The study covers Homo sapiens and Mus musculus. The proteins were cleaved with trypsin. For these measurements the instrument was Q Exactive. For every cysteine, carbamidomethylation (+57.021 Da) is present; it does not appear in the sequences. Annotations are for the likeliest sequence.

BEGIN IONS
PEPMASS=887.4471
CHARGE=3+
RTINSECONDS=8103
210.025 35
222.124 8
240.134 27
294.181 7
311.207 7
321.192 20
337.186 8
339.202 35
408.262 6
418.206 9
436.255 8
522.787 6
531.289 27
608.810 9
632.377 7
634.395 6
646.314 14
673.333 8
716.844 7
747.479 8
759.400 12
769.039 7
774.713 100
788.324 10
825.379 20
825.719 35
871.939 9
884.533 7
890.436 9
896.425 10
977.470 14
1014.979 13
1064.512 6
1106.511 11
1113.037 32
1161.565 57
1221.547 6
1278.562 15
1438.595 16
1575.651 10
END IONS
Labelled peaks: 418.206 = y4, 531.289 = y5 +I, 646.314 = y6 +D, 759.400 = y7 +L, 890.436 = y8 +M, 977.470 = y9 +S, 1106.511 = y10 +E, 1221.547 = y11 +D, 1278.562 = y12 +G, 1438.595 = y13 +C, 1575.651 = y14 +H, 788.324 = y14^2, 1014.979 = y18^2, 1064.512 = y19^2 +V, 1113.037 = y20^2 +P, 1161.565 = y21^2 +P, 774.713 = y21^3, 240.134 = b2 +[-17.0265]-QK, 339.202 = b3 +V, 436.255 = b4 +P, 632.377 = b6 +PV, 222.124 = b2-18, 321.192 = b3-18, 311.207 = a3, 408.262 = a4, 294.181 = internal VPP, 634.395 = internal PPVLQV
Suggested sequence: [-17.0265]-QKVPPVLQVLHCGDESMLDIGGER
Estimated probability: 99%
Mods: cyclisation to pyroglutamate on the N-terminus
Formula: C114H186N32O37S2
Calculated mass: 2659.3098 Da
Error: +3.6 ppm
Matched intensity: 74%
Bonds covered: 16 of 23
Neutral mass: 2659.319 Da
Order not fixed by the main ion series: Q1-K2, L7-L10, G21-R24